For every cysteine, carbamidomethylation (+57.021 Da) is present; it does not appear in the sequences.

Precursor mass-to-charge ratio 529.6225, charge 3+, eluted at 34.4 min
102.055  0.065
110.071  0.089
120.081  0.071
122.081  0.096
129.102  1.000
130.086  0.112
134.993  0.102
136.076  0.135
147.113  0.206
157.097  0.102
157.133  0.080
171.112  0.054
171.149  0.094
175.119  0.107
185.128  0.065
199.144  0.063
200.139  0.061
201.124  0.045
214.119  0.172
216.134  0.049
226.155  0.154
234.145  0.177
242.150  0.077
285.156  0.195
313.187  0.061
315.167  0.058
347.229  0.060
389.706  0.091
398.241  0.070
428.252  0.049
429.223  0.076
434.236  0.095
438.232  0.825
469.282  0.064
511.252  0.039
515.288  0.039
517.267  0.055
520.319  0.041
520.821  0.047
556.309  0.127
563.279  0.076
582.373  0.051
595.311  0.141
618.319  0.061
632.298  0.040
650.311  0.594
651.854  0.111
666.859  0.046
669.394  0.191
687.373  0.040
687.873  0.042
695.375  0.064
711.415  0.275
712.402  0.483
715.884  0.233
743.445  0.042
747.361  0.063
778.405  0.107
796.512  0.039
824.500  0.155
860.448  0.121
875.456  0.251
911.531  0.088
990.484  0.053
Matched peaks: 175.12 = y1 | 434.24 = y4 | 563.28 = y5 | 650.31 = y6 | 778.41 = y7 | 389.71 = y7^2 | 875.46 = y8 | 438.23 = y8^2 | 990.48 = y9 | 595.31 = y11^2 | 651.85 = y12^2 | 687.37 = y13^2 | 715.88 = y14^2 | 157.10 = b1 | 214.12 = b2 | 285.16 = b3 | 398.24 = b4 | 469.28 = b5 | 712.40 = b7 | 632.30 = y6-18 | 429.22 = y8-18^2 | 695.38 = b7-17 | 129.10 = a1 | 157.13 = internal-AI-28 | 185.13 = internal-AI | 200.14 = internal-AK | 216.13 = internal-KS | 226.16 = internal-PK | 242.15 = internal-GAI | 313.19 = internal-PKS | 315.17 = internal-AKD | 428.25 = internal-IAKD | 102.06 = imm E | 687.87 = y13^2 13C
Hits:
  [+43.0058]-LGAIAKDPKSETGTR [99%]
Molecular formula: C66H115N21O24 | Monoisotopic mass: 1585.8424 Da | Explained intensity: 67% | Bond coverage: 12 of 14 | Protein: Collagen alpha-2(VI) chain (COL6A2, P12110) | Residues: 645-659 | Species: Homo sapiens | Neutral mass: 1585.846 Da

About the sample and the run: Sample source (organism): Homo sapiens. Experimental condition: run type: fraction series; material: ureter tissue; clinical group: healthy; extract: whole tissue protein extract, OFFGel isoelectric focusing prefractionation, tryptic digest; method: Q Exactive, 120 min reversed-phase gradient, DDA; fraction: OFFGel fraction 6. Protein cleavage by trypsin. The fragments were produced by HCD.